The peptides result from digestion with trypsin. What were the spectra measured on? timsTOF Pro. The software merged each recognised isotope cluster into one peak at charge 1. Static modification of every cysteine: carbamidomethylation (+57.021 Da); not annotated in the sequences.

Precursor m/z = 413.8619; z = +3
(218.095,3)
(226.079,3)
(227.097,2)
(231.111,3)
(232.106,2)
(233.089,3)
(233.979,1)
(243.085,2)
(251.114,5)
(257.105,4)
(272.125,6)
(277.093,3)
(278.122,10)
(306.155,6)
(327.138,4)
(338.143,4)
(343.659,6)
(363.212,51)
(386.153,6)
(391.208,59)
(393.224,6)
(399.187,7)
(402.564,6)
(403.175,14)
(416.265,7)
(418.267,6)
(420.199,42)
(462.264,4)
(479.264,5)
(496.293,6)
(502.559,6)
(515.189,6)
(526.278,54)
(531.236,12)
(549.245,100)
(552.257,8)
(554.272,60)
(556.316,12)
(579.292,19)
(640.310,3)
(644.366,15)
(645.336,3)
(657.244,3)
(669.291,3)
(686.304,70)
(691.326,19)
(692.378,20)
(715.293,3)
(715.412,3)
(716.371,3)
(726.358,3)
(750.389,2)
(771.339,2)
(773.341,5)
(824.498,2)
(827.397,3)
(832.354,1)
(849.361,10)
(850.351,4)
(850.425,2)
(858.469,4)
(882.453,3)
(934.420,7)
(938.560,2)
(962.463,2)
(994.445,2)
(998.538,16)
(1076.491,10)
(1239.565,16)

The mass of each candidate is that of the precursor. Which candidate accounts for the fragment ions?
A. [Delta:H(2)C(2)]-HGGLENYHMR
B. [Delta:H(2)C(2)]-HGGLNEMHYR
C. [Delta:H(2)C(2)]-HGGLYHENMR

C - [Delta:H(2)C(2)]-HGGLYHENMR. Count the b and y ions that match: 8 for A, 5 for B and 13 for C.

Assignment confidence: very likely
Peak assignments: 306.155: y(2); 420.199: y(3); 549.245: y(4); 686.304: y(5); 343.659: y(5)++; 849.361: y(6); 962.463: y(7); 1076.491: y(9); 278.122: b(3); 391.208: b(4); 554.272: b(5); 691.326: b(6); 934.420: b(8); 403.175: y(3)-NH3; 531.236: y(4)-H2O; 669.291: y(5)-NH3; 832.354: y(6)-NH3; 363.212: a(4); 526.278: a(5); 1239.565: precursor